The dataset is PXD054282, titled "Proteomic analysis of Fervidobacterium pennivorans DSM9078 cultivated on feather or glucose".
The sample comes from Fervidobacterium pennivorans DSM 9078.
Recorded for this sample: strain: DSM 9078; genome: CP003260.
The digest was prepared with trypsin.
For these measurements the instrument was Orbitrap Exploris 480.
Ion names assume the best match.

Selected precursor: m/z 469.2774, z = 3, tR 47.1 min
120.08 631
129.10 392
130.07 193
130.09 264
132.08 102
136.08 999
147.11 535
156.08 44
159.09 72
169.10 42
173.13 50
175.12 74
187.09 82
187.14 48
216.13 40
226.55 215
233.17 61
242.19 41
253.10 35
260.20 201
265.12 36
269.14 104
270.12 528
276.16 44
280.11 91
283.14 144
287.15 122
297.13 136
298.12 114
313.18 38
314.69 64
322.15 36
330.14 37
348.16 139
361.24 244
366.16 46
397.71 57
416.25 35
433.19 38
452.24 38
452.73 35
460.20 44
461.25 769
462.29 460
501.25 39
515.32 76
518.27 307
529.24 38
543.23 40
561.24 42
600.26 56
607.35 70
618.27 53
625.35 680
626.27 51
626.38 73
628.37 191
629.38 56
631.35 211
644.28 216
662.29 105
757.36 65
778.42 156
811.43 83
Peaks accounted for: 175.12 is y1 +R; 276.16 is y2 +T; 518.27 is y4 +NQ; 631.35 is y5 +I; 778.42 is y6 +F; 216.13 is b2 +SK; 159.09 is b3^2 +T; 416.25 is b4 +V; 515.32 is b5 +V; 501.25 is y4-NH3; 607.35 is b11-H2O^2; 120.08 is immonium F
Plausible peptides:
1) SKTVVIFINQTR [almost certain]
Mods: none
Molecular formula: C63H108N18O18
Monoisotopic mass: 1404.8089 Da
Mass error: +1.0 ppm
Share of listed intensity explained: 17%
Bond coverage: 9 of 11
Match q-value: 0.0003
Protein match: Protein RecA (recA, H9UDW4)
Position in protein: 186-197
Neutral mass: 1404.810 Da
Likely co-fragmented peptide: QWYTTIK, 2+, precursor 470.25. Ions: 147.11 is y1; 260.20 is y2; 361.24 is y3; 462.29 is y4; 625.35 is y5; 811.43 is y6